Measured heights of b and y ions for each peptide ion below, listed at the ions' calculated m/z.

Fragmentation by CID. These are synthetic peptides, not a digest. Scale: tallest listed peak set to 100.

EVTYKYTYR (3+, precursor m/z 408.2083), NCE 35
169.595	1	y2 2+
175.119	2	y1
220.119	4	y3 2+
229.118	3	b2
311.166	1	b5 2+
330.166	1	b3
338.182	43	y2
365.698	48	y5 2+
392.697	1	b6 2+
439.230	74	y3
443.221	1	b7 2+
447.229	46	y6 2+
493.229	1	b4
497.753	100	y7 2+
524.753	1	b8 2+
547.287	1	y8 2+
602.293	9	y4
621.324	1	b5
730.388	1	y5
784.388	1	b6
885.435	1	b7

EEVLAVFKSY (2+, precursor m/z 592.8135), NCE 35
182.081	5	y1
259.092	5	b2
269.113	24	y2
322.176	1	y5 2+
358.161	9	b3
397.208	17	y3
414.237	1	y7 2+
458.761	1	b8 2+
463.771	2	y8 2+
471.245	6	b4
502.277	4	b9 2+
528.292	2	y9 2+
542.282	14	b5
544.277	100	y4
641.350	21	b6
643.345	48	y5
714.382	40	y6
788.419	17	b7
827.466	20	y7
916.514	24	b8
926.535	9	y8
1003.546	16	b9
1055.577	1	y9

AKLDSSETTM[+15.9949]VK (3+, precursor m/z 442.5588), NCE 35
147.113	8	y1
157.115	9	b3 2+
197.112	3	y3 2+
200.139	22	b2
246.181	9	y2
247.636	4	y4 2+
258.145	4	b5 2+
298.160	31	y5 2+
301.661	19	b6 2+
313.223	8	b3
362.681	14	y6 2+
366.182	81	b7 2+
393.217	19	y3
406.197	18	y7 2+
416.706	54	b8 2+
428.250	23	b4
449.713	2	y8 2+
467.230	5	b9 2+
494.264	49	y4
507.226	4	y9 2+
515.282	15	b5
540.747	12	b10 2+
563.768	23	y10 2+
590.282	14	b11 2+
595.312	100	y5
602.314	17	b6
627.816	6	y11 2+
724.355	10	y6
731.357	22	b7
832.405	3	b8
898.419	1	y8
933.452	1	b9

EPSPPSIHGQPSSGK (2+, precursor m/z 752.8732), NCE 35
227.103	1	b2
291.166	3	y3
314.135	14	b3
378.198	1	y4
399.199	2	y8 2+
411.187	1	b4
423.211	2	b8 2+
475.251	37	y5
499.257	1	y10 2+
508.240	3	b5
564.278	1	b11 2+
595.272	3	b6
596.309	100	y12 2+
603.310	3	y6
639.826	73	y13 2+
651.310	6	b13 2+
660.331	20	y7
679.820	10	b14 2+
688.352	64	y14 2+
708.356	9	b7
797.390	31	y8
845.415	4	b8
902.437	1	b9
910.474	9	y9
997.506	4	y10
1030.495	14	b10
1094.559	7	y11
1127.548	1	b11
1191.612	14	y12
1214.580	1	b12
1278.644	3	y13
1301.612	2	b13
1358.634	4	b14
1375.696	1	y14

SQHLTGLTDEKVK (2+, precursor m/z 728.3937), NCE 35
246.181	2	y2
353.157	8	b3
360.200	1	y6 2+
369.201	2	b7 2+
374.276	3	y3
416.742	1	y7 2+
445.253	1	y8 2+
466.241	6	b4
477.238	1	b9 2+
503.319	18	y4
541.759	5	b10 2+
552.319	1	y10 2+
567.289	4	b5
605.807	15	b11 2+
618.346	5	y5
620.848	26	y11 2+
624.310	7	b6
655.341	22	b12 2+
719.393	100	y6
737.394	2	b7
832.477	9	y7
838.442	1	b8
889.499	8	y8
953.469	5	b9
990.547	22	y9
1082.511	4	b10
1103.631	12	y10
1210.606	3	b11
1240.690	4	y11
1309.675	2	b12

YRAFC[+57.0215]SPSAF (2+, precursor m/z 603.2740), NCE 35
166.086	1	y1
237.123	10	y2
320.172	7	b2
324.155	2	y3
391.209	11	b3
393.174	2	b6 2+
421.208	22	y4
441.700	3	b7 2+
485.216	8	b8 2+
508.240	19	y5
520.735	100	b9 2+
538.277	10	b4
668.271	4	y6
698.308	21	b5
785.340	28	b6
815.339	2	y7
882.393	1	b7
886.376	6	y8
969.425	14	b8
1040.462	20	b9
1042.477	1	y9

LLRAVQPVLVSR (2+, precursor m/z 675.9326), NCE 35
227.175	16	b2
262.151	24	y2
361.219	6	y3
383.277	43	b3
389.750	47	b7 2+
439.285	23	b8 2+
449.279	14	y8 2+
454.314	11	b4
474.303	25	y4
495.827	19	b9 2+
545.361	23	b10 2+
553.382	6	b5
562.849	53	y10 2+
573.372	11	y5
619.391	37	y11 2+
670.425	77	y6
681.441	34	b6
778.493	3	b7
798.483	64	y7
877.562	42	b8
897.552	69	y8
968.589	100	y9
990.646	42	b9
1089.714	51	b10
1176.746	61	b11

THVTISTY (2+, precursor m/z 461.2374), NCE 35
182.081	69	y1
220.119	1	b4 2+
239.114	4	b2
276.661	1	b5 2+
283.129	34	y2
320.177	1	b6 2+
338.182	3	b3
370.161	42	y3
439.230	6	b4
483.245	4	y4
552.314	44	b5
584.293	4	y5
639.346	36	b6
683.361	5	y6
740.394	100	b7

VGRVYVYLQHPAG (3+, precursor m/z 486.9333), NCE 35
147.076	1	y2
157.097	1	b2
157.103	1	b3 2+
191.098	1	y4 2+
206.637	1	b4 2+
244.129	14	y3
255.127	4	y5 2+
288.169	7	b5 2+
311.669	32	y6 2+
313.198	3	b3
337.703	32	b6 2+
381.188	23	y4
393.201	77	y7 2+
412.267	29	b4
419.235	76	b7 2+
442.735	7	y8 2+
475.777	42	b8 2+
509.247	100	y5
524.267	1	y9 2+
539.806	26	b9 2+
573.801	1	y10 2+
575.330	41	b5
608.335	38	b10 2+
622.331	92	y6
651.851	2	y11 2+
656.862	4	b11 2+
674.398	78	b6
680.362	10	y12 2+
692.380	7	b12 2+
785.394	60	y7
837.462	28	b7
884.462	2	y8
950.546	4	b8
1078.604	1	b9

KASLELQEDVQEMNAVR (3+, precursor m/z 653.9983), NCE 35
200.139	1	b2
230.137	1	y4 2+
265.153	1	b5 2+
274.187	19	y2
287.171	2	b3
295.658	2	y5 2+
345.224	18	y3
360.179	4	y6 2+
385.724	3	b7 2+
400.255	8	b4
424.208	21	y7 2+
450.245	5	b8 2+
459.267	45	y4
473.742	13	y8 2+
507.759	33	b9 2+
529.298	26	b5
531.256	10	y9 2+
557.293	50	b10 2+
590.308	78	y5
595.777	7	y10 2+
621.322	75	b11 2+
642.382	77	b6
685.844	82	b12 2+
716.348	11	y12 2+
719.350	96	y6
751.364	36	b13 2+
770.441	20	b7
780.870	9	y13 2+
808.385	25	b14 2+
837.412	7	y14 2+
843.904	65	b15 2+
847.409	100	y7
880.928	11	y15 2+
893.438	68	b16 2+
899.483	15	b8
916.446	26	y16 2+
946.477	8	y8
1014.510	35	b9
1061.504	4	y9
1113.579	35	b10
1190.547	2	y10
1241.637	6	b11
1370.680	1	b12
1501.720	1	b13
1560.732	1	y13
1686.800	1	b15

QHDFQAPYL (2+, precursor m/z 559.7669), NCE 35
264.614	1	b4 2+
266.125	1	b2
295.165	9	y2
364.162	1	b6 2+
381.152	1	b3
392.218	100	y3
412.688	9	b7 2+
463.255	31	y4
494.220	41	b8 2+
528.220	7	b4
591.314	1	y5
656.279	23	b5
727.316	86	b6
738.382	1	y6
824.369	6	b7
853.409	1	y7
987.432	5	b8
990.468	1	y8

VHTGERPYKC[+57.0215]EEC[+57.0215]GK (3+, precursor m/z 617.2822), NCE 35
204.134	1	y2
237.135	28	b2
247.107	1	y4 2+
338.182	4	b3
340.677	1	b6 2+
364.165	5	y3
455.691	1	y7 2+
493.208	2	y4
524.246	2	b5
537.223	1	y8 2+
585.750	1	y9 2+
663.800	3	y10 2+
680.347	1	b6
743.841	6	b12 2+
756.832	31	y12 2+
782.281	2	y6
807.356	100	y13 2+
823.856	1	b13 2+
852.367	5	b14 2+
875.885	1	y14 2+
910.376	1	y7
1068.558	1	b9
1170.492	1	y9

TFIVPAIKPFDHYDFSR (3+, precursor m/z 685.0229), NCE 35
205.113	1	y3 2+
249.123	10	b2
262.151	1	y2
344.158	1	y5 2+
362.207	14	b3
409.219	2	y3
412.688	1	y6 2+
461.276	7	b4
470.201	1	y7 2+
484.302	1	b9 2+
524.246	1	y4
543.736	1	y8 2+
558.329	1	b5
592.262	1	y9 2+
615.350	1	b11 2+
629.366	1	b6
656.309	2	y10 2+
687.310	1	y5
712.852	1	y11 2+
742.450	1	b7
748.370	1	y12 2+
765.411	1	b13 2+
796.896	100	y13 2+
822.925	1	b14 2+
824.369	2	y6
846.431	19	y14 2+
870.545	1	b8
896.459	2	b15 2+
902.973	27	y15 2+
939.396	1	y7
939.975	1	b16 2+
967.598	1	b9
976.507	1	y16 2+
1086.464	1	y8
1114.666	1	b10
1183.517	2	y9
1229.693	1	b11
1311.612	1	y10
1424.696	1	y11
1592.786	1	y13

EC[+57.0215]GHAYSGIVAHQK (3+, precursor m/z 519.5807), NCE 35
147.113	1	y1
206.619	1	y3 2+
242.137	5	y4 2+
242.584	5	b4 2+
275.171	16	y2
278.103	1	b5 2+
290.081	6	b2
291.672	25	y5 2+
347.102	5	b3
348.214	10	y6 2+
359.634	1	b6 2+
376.724	8	y7 2+
403.150	1	b7 2+
412.230	22	y3
420.240	9	y8 2+
483.267	65	y4
484.161	19	b4
488.203	11	b9 2+
501.772	22	y9 2+
537.291	20	y10 2+
537.737	20	b10 2+
555.198	3	b5
573.256	4	b11 2+
582.336	100	y5
605.820	5	y11 2+
634.331	36	y12 2+
641.785	7	b12 2+
695.420	5	y6
705.815	12	b13 2+
714.346	6	y13 2+
718.261	1	b6
752.441	6	y7
805.293	2	b7
839.473	5	y8
862.315	6	b8
975.399	7	b9
1002.537	1	y9
1073.574	1	y10
1074.467	1	b10
1145.504	1	b11